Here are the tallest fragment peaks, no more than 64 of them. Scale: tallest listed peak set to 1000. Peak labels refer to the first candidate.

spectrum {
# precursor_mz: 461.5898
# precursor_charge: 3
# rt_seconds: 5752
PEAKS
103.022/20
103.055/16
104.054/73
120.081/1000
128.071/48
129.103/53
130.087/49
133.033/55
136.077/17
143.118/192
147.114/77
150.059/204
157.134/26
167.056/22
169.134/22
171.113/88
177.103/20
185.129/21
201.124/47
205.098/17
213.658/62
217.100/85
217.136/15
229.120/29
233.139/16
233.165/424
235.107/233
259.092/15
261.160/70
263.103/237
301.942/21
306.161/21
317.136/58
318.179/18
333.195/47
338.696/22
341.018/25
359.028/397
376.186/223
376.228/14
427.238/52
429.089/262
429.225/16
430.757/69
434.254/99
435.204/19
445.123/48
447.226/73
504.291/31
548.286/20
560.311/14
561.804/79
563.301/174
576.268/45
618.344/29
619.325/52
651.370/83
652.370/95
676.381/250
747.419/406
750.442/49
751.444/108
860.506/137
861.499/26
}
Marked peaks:
- 104.05: Imm-M
- 120.08: Imm-F
- 129.10: y1-H2O
- 130.09: y1-NH3
- 147.11: y1
- 157.13: internal LA-CO
- 185.13: internal LA
- 201.12: internal ID-CO
- 229.12: internal ID
- 233.17: a2
- 235.11: internal DF-CO
- 261.16: b2
- 263.10: internal DF
- 338.70: y5++
- 376.19: b3
- 430.76: y7++
- 434.25: y3
- 447.23: internal DFLA
- 504.29: y8++
- 561.80: y9++
- 563.30: y4
- 618.34: y10++
- 676.38: y5
- 747.42: y6
- 860.51: y7
Best hit: FIDFLAIEMRK
Posterior probability: 99%
Other candidates: none
Calculated mass: 1381.7428 Da; Mass error: +3.4 ppm; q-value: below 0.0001; Organism: Mus musculus; Residues the ladder does not order: M9-R10

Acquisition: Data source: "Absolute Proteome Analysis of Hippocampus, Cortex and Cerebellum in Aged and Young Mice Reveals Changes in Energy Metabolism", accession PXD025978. The sample was prepared from Mus musculus. Recorded for this sample: strain: C57BL/10J; extract: SDS lysate, MED FASP LysC and trypsin digest. Protease for the digest: trypsin. Acquisition: HCD on Q Exactive HF.